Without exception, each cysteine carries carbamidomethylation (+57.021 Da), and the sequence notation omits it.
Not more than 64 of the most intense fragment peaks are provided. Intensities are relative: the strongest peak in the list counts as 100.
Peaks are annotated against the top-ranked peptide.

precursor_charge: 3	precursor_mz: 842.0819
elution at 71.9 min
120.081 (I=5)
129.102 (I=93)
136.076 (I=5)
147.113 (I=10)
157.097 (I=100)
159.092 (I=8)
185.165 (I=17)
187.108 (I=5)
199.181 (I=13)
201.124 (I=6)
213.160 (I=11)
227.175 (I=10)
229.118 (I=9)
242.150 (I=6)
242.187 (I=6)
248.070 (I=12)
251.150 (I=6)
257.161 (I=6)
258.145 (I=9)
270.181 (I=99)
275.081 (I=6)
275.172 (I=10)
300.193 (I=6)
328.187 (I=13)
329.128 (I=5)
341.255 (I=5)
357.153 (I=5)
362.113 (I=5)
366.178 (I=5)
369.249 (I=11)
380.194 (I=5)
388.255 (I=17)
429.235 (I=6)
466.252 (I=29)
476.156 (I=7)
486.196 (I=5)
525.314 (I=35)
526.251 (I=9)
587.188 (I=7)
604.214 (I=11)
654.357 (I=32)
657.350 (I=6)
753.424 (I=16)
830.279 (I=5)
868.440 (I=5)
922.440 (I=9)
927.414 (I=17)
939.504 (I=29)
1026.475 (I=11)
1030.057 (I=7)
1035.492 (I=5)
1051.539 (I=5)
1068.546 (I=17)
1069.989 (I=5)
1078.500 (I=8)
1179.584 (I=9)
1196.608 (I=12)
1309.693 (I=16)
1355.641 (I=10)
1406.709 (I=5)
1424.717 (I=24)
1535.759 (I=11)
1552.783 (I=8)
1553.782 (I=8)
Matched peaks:
147.113 → y1
275.172 → y2
388.255 → y3
525.314 → y4
654.357 → y5
753.424 → y6
939.504 → y7
1068.546 → y8
1196.608 → y9
1309.693 → y10
1424.717 → y11
1552.783 → y12
1078.500 → y17^2
157.097 → b1
270.181 → b2
369.249 → b3
257.161 → y2-H2O
258.145 → y2-NH3
1179.584 → y9-NH3
1406.709 → y11-H2O
1535.759 → y12-NH3
1026.475 → y16-NH3^2
1069.989 → y17-NH3^2
129.102 → a1
242.187 → a2
341.255 → a3
185.165 → int(LV-CO)
187.108 → int(VS)
201.124 → int(DL-CO)
213.160 → int(LV)
229.118 → int(DL)
242.150 → int(LQ)
248.070 → int(SC)
251.150 → int(HL)
275.081 → int(CN)
300.193 → int(LVS)
357.153 → int(NNQ)
362.113 → int(SCN)
366.178 → int(VEH)
380.194 → int(EHL)
476.156 → int(SCNN)
486.196 → int(NQQD)
159.092 → imm. W
1553.782 → y12 M+1
Suggested sequence: (carb)-ILVSCNNQQDLQEWVEHLQK (confidence 0.99)
Elemental formula: C108H170N32O36S | Error: +2.5 ppm | Explained intensity: 80% | Organism: Homo sapiens | Precursor neutral mass: 2523.224 Da | Order not fixed by the main ion series: S4-Q8

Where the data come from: Organism of origin: Homo sapiens. Sample conditions: clinical group: histologically normal; time: adult; material: CD4+ T cells; extract: basic reversed-phase peptide fractionation; method: basic reversed-phase fractionation, LTQ Orbitrap Elite; fraction: 19. The peptides come from proteins digested with trypsin. Fragmented by HCD.